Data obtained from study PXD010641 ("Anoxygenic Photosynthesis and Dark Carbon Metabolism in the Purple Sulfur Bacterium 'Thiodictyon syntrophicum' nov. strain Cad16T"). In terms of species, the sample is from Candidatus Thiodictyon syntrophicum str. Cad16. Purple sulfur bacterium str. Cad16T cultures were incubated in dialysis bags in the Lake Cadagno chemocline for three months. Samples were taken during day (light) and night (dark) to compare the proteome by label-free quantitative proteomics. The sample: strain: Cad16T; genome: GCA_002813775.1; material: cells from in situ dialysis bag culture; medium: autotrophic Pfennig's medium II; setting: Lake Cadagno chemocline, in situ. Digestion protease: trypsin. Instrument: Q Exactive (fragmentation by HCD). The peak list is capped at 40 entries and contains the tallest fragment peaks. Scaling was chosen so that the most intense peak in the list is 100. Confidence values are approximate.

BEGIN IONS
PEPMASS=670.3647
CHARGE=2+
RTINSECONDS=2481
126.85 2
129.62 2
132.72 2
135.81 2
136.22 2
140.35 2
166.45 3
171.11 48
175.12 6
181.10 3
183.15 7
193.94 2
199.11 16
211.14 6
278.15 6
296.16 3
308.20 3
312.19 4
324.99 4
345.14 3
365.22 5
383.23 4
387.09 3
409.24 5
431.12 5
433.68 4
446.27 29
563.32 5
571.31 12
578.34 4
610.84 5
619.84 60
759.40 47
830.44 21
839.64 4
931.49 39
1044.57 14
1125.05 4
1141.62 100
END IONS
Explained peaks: 175.12 [y1]; 446.27 [y4]; 759.40 [y7]; 830.44 [y8]; 931.49 [y9]; 1044.57 [y10]; 1141.62 [y11]; 571.31 [y11²⁺]; 619.84 [y12²⁺]; 199.11 [b2]; 296.16 [b3]; 409.24 [b4]; 610.84 [y12-H2O²⁺]; 181.10 [b2-H2O]; 278.15 [b3-H2O]; 563.32 [b6-H2O]; 171.11 [a2]; 183.15 [internal PL-CO]; 211.14 [internal PL]; 308.20 [internal PPL]; 312.19 [internal PLT]; 383.23 [internal PLTA]
Assignment: TPPLTAPTDTAVR (confidence 0.99)
Calculated monoisotopic mass: 1338.7143 Da
Precursor error: +0.4 ppm
Matched intensity: 89%
Cleavages seen: 8 of 12
Precursor neutral mass: 1338.715 Da
Order not fixed by the main ion series: P7-D9, T10-V12